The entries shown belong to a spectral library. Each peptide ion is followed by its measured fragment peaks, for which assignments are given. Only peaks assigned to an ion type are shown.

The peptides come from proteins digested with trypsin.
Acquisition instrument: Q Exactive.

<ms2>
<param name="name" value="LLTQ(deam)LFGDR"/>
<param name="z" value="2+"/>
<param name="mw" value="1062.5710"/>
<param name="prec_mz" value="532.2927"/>
<masses>175.118 199.179 203.101 215.138 227.174 231.096 347.165 466.743 494.233 607.315 736.359 837.404 950.486</masses>
<heights>0.310 0.715 0.021 0.052 0.270 0.097 0.121 0.041 0.337 0.351 0.204 1.000 0.106</heights>
<label>"y1" "a2" "internal-TQ(deam)-CO" "internal-LT" "b2" "internal-TQ(deam)" "y3" "y8-H2O++" "y4" "y5" "y6" "y7" "y8"</label>
</ms2>
Match confidence: 99%